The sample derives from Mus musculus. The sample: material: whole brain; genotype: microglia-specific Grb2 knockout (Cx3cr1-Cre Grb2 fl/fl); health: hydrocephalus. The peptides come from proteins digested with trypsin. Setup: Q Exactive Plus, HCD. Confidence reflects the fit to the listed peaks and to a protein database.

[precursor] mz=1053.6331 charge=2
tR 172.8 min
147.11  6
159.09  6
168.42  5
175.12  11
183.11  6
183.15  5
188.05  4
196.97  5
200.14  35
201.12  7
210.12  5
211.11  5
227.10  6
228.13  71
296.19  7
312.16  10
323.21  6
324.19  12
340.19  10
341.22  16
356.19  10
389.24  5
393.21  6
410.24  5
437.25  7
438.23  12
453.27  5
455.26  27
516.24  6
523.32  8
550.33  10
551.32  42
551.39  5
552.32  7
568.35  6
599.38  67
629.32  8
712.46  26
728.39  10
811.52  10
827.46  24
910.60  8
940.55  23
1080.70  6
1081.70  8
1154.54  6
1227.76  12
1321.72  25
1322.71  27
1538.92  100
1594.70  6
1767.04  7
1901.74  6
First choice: QVLNLPDVFGLVVLPLELK (prob. 99%)
Modified residues: none
Molecular formula: C101H168N22O26
Calculated mass: 2105.2500 Da
Precursor error: +0.8 ppm
Source protein: F-box only protein 7 (Fbxo7, Q3U7U3)
Position in protein: 323-341
Protein's organism: Mus musculus
Precursor neutral mass: 2105.252 Da
Peaks accounted for:
147.11  6 <y1>
159.09  6 <none>
168.42  5 <none>
175.12  11 <none>
183.11  6 <none>
183.15  5 <none>
188.05  4 <none>
196.97  5 <none>
200.14  35 <a2>
201.12  7 <none>
210.12  5 <b2-H2O>
211.11  5 <b2-NH3>
227.10  6 <none>
228.13  71 <b2>
296.19  7 <none>
312.16  10 <PDV internal>
323.21  6 <b3-H2O>
324.19  12 <b3-NH3>
340.19  10 <PLE internal>
341.22  16 <b3>
356.19  10 <none>
389.24  5 <y3>
393.21  6 <none>
410.24  5 <none>
437.25  7 <b4-H2O>
438.23  12 <b4-NH3>
453.27  5 <LPLE internal>
455.26  27 <b4>
516.24  6 <PDVFG internal>
523.32  8 <none>
550.33  10 <b5-H2O>
551.32  42 <b5-NH3>
551.39  5 <none>
552.32  7 <none>
568.35  6 <b5>
599.38  67 <y5>
629.32  8 <none>
712.46  26 <y6>
728.39  10 <none>
811.52  10 <y7>
827.46  24 <none>
910.60  8 <y8>
940.55  23 <none>
1080.70  6 <y10>
1081.70  8 <y10 13C>
1154.54  6 <none>
1227.76  12 <y11>
1321.72  25 <none>
1322.71  27 <none>
1538.92  100 <y14>
1594.70  6 <none>
1767.04  7 <none>
1901.74  6 <none>